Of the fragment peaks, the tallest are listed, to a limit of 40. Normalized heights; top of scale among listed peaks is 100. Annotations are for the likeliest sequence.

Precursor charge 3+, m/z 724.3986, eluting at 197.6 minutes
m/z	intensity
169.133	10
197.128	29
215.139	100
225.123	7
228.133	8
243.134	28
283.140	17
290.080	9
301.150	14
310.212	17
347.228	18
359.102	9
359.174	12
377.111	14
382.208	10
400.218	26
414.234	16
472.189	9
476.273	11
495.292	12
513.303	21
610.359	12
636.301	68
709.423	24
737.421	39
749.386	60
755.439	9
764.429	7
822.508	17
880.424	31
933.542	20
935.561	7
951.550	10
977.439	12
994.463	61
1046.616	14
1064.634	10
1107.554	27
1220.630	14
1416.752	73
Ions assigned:
347.228  y3 +SLK
476.273  y4 +E
636.301  y5 +C(cam)
749.386  y6 +I
880.424  y7 +M
994.463  y8 +N
1107.554  y9 +L
1220.630  y10 +L
1416.752  y12 +PV
243.134  b2 +EI
951.550  b9
1064.634  b10 +L
977.439  y8-NH3
225.123  b2-H2O
737.421  b7-H2O
933.542  b9-H2O
1046.616  b10-H2O
215.139  a2
169.133  int VP-CO
197.128  int VP
228.133  int LN
290.080  int C(cam)E
301.150  int N(deam)GK
310.212  int PVL
359.102  int C(cam)ES-H2O
359.174  int LNM
377.111  int C(cam)ES
400.218  int N(deam)GKV
414.234  int LN(deam)GK
Leading candidate: EILN(deam)GKVPVLLNMIC(cam)ESLK (90%)
Chemical formula: C96H167N23O29S2 | Theoretical neutral mass: 2170.1741 Da | Intensity explained: 84% | Bond coverage: 10 of 18 | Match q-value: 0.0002 | Protein: Glutathione S-transferase class-mu 28 kDa isozyme (GST28, P09792) | Residues: 126-144 | Organism: Schistosoma mansoni | Observed mass: 2170.174 Da | Order taken from the database: E1-I2, L3-V7, P8-V9, S17-K19

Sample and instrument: Sample source (organism): Schistosoma mansoni. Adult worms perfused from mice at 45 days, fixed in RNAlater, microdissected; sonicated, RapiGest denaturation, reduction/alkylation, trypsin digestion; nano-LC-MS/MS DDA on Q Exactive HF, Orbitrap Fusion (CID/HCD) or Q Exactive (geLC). The digesting enzyme was trypsin.